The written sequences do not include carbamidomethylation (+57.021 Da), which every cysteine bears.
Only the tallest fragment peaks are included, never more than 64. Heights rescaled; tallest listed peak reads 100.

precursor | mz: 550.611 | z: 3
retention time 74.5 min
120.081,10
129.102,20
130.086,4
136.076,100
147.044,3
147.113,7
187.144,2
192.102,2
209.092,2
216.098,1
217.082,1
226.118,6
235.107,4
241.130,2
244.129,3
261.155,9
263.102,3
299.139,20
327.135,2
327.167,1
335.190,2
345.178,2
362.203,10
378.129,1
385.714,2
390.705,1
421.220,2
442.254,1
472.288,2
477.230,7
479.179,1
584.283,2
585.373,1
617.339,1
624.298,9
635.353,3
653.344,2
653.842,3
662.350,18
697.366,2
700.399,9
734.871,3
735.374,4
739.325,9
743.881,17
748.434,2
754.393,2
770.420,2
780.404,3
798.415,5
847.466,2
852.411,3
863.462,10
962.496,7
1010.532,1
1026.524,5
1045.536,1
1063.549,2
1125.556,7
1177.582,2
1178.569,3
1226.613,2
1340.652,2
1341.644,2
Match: YYTRLTLDFDTNK
P(correct): 99%
Modifications: none
Chemical formula: C75H112N18O24
Theoretical neutral mass: 1648.8097 Da
Intensity explained: 79%
Cleavages seen: 11 of 12
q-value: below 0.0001
Precursor neutral mass: 1648.811 Da
Peak assignments: imm. F 120.081; y1-H2O 129.102; y1-NH3 130.086; imm. Y 136.076; y1 147.113; int. TN 216.098; int. DT 217.082; int. DF-CO 235.107; y2-NH3 244.129; y2 261.155; int. DF 263.102; a2 299.139; b2 327.135; y3-NH3 345.178; y3 362.203; int. DFD 378.129; b6-H2O^2 390.705; int. YTR 421.220; int. TRLT 472.288; y4 477.230; int. DFDT 479.179; b4 584.283; y5 624.298; y11-H2O^2 653.344; y11-H2O^2+i 653.842; y11^2 662.350; b5 697.366; y12-H2O^2 734.871; y12-NH3^2 735.374; y6 739.325; y12^2 743.881; a6 770.420; b6-H2O 780.404; b6 798.415; y7 852.411; b8 1026.524

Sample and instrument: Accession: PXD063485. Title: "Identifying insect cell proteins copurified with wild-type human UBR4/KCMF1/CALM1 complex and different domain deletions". Species of origin: Trichoplusia ni. The sample: strain: High Five cells; material: purified recombinant human UBR4/KCMF1/CALM1 complex with copurified insect proteins; extract: HisTrap affinity and size-exclusion purification. The protease here was trypsin. Recorded with HCD fragmentation (instrument: Orbitrap Exploris 480).